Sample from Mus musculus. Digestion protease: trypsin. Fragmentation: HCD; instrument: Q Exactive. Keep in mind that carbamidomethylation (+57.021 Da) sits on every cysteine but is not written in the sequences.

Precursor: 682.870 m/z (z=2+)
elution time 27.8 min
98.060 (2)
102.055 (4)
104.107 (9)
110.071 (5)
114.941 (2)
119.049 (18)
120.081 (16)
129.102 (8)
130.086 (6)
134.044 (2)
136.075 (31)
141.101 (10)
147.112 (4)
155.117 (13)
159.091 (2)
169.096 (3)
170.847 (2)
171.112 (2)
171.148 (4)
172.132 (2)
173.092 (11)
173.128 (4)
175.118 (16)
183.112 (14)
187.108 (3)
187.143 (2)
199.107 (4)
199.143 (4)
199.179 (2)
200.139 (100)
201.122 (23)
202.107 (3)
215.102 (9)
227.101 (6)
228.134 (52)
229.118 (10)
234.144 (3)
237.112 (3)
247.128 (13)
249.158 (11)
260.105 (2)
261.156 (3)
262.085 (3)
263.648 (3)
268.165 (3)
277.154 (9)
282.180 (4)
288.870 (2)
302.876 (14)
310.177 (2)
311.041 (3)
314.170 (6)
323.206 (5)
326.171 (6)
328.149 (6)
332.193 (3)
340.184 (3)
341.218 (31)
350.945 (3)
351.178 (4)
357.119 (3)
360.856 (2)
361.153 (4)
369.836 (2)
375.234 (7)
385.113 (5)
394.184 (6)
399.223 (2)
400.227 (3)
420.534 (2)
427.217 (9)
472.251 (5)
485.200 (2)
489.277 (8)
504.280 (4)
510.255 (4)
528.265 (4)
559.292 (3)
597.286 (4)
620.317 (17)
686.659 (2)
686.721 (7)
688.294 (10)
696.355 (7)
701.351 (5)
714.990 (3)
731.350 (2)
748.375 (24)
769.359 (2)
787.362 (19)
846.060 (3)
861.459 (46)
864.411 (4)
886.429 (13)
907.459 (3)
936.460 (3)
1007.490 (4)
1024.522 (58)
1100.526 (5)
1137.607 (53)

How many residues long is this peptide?
11 residues in total.

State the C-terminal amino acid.
Arginine, written R.

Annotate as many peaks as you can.
y1 175.118, y3 375.234, y4 489.277, y5 620.317, y6 748.375, y7 861.459, y8 1024.522, y9 1137.607, b2 228.134, b3 341.218, b4 504.280, y4-NH3 472.251, y6-NH3 731.350, y8-NH3 1007.490, b3-H2O 323.206, a2 200.139, internal-SL-CO 173.128, internal-SL-H2O 183.112, internal-SL 201.122, internal-LY-CO 249.158, internal-QM 260.105, internal-LY 277.154, Imm-Y 136.075

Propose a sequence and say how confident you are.
NLLYLQMNSLR
Match probability: 0.99

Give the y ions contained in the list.
y1, y3, y4, y5, y6, y7, y8 and y9.

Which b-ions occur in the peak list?
b2, b3 and b4.

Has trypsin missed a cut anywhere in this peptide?
None present.